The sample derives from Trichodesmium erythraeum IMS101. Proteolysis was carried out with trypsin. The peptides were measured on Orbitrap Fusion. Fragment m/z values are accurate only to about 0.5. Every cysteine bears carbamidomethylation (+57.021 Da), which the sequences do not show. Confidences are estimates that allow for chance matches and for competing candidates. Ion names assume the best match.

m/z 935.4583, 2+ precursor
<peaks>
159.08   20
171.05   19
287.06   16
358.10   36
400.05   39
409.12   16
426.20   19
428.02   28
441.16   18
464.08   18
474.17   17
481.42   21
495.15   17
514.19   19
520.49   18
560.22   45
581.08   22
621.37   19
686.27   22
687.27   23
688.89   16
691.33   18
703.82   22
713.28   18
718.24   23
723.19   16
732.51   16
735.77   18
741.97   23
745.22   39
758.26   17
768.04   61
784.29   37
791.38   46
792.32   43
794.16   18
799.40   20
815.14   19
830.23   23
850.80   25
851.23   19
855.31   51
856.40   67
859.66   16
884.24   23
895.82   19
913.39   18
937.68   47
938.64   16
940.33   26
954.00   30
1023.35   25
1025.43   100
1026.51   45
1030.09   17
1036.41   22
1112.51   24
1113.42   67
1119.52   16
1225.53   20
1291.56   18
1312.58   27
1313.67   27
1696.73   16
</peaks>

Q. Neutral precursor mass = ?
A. With 1.00728 as the proton mass, (m/z − 1.00728) × 2 = 1868.902 Da.

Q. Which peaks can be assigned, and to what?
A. y9 = 1025.43, y9 13C = 1026.51, y3 = 400.05, b3 = 358.10, y12 = 1312.58, y12 13C = 1313.67, y10 = 1112.51, y6 = 686.27, y11 = 1225.53, y7 = 799.40, y4 = 514.19, b7 = 758.26

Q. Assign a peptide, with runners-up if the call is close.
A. WGNAESLSPELTANPQR - confident

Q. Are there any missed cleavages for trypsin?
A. Count: 0.

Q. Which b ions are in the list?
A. b3 and b7.

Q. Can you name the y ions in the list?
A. y3, y4, y6, y7, y9, y10, y11 and y12.